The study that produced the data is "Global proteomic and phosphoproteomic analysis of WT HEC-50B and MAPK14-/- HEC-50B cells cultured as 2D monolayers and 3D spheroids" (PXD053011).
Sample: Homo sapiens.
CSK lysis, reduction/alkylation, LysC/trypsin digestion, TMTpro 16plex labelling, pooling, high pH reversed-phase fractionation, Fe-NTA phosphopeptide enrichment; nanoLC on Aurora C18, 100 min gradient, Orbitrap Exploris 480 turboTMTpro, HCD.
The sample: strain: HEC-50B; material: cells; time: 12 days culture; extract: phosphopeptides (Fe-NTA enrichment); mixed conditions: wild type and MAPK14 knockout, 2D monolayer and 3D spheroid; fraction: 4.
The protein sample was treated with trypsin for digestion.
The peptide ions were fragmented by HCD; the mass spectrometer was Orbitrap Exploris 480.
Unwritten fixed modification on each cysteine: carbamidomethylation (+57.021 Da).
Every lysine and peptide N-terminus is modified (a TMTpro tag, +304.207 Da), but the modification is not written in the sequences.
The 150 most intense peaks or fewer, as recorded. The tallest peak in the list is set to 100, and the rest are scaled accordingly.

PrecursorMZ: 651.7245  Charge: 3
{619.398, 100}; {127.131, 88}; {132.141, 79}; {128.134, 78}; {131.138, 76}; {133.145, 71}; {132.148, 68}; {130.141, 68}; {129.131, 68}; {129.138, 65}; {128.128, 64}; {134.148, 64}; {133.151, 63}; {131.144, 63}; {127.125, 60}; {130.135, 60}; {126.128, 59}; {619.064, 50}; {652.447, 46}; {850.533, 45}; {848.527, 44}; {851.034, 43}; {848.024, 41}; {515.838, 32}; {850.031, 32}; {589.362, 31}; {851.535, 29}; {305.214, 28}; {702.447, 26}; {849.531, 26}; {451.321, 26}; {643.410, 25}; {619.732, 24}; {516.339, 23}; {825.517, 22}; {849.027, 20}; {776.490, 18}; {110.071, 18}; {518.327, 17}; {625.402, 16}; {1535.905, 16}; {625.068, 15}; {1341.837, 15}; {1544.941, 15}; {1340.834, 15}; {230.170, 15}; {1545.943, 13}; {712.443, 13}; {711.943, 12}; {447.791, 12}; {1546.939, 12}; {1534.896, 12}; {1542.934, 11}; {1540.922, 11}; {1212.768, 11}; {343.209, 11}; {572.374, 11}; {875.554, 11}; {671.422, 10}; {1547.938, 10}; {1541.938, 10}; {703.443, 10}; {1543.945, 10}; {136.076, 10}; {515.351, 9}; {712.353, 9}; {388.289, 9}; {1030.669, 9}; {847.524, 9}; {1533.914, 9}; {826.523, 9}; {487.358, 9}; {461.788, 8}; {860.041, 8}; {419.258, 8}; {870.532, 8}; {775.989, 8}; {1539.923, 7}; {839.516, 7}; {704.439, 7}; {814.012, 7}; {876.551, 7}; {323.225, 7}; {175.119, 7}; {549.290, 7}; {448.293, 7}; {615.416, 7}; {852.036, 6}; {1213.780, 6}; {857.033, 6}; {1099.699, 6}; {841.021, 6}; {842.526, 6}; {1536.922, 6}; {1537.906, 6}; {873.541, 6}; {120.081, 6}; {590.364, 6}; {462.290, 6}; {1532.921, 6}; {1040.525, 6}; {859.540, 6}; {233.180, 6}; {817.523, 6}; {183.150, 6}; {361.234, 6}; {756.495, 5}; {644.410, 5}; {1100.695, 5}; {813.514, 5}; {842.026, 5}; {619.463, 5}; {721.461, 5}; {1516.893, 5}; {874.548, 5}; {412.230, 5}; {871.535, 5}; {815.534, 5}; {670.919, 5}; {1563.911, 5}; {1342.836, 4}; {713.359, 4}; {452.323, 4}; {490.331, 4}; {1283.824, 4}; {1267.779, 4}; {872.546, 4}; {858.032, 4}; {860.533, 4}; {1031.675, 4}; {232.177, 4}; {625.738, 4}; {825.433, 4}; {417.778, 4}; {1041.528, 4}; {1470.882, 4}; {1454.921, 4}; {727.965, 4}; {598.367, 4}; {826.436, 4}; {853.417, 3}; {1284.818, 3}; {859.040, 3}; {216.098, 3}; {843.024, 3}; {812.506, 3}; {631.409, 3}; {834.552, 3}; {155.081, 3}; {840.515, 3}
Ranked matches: {"PLGAIS[+79.9663]PVLNRK": "99%"}
Modified residues: phosphorylation on S6
Formula: C73[13C]14H152N19[15N]4O24P
Theoretical neutral mass: 1952.1469 Da
Intensity explained: 60%
Backbone bonds with an ion: 8 of 11
Protein match: PDZ domain-containing protein 8 (PDZD8, Q8NEN9)
Organism: Homo sapiens
Observed mass: 1952.152 Da
Order not shown by the fragments: P1-L2, P7-V8, N10-R11
Annotated peaks:
y1	451.321
y3	721.461
y3^2	361.234
y4	834.552
y4^2	417.778
y6	1030.669
y6^2	515.838
b2	515.351
b3	572.374
b4	643.410
b5	756.495
y4-NH3	817.523
y7-H3PO4	1099.699
y8-H3PO4	1212.768
y9-H3PO4	1283.824
y10-H3PO4	1340.834
y10-H3PO4^2	670.919
b6-H3PO4	825.517
a2	487.358
a4	615.416
prec-H3PO4^3	619.064
whole tag	305.214
tag reporter	126.128
tag reporter	127.125
tag reporter	127.131
tag reporter	128.128
tag reporter	128.134
tag reporter	129.131
tag reporter	129.138
tag reporter	130.135
tag reporter	130.141
tag reporter	131.138
tag reporter	131.144
tag reporter	132.141
tag reporter	132.148
tag reporter	133.145
tag reporter	133.151
tag reporter	134.148
y1 iso1	452.323
y6^2 iso1	516.339
prec-H3PO4^3 iso1	619.398
prec-H3PO4^3 iso2	619.732
b4 iso1	644.410
b6-H3PO4 iso1	826.523
y6 iso1	1031.675
y7-H3PO4 iso1	1100.695
y8-H3PO4 iso1	1213.780
y9-H3PO4 iso1	1284.818
y10-H3PO4 iso1	1341.837
y10-H3PO4 iso2	1342.836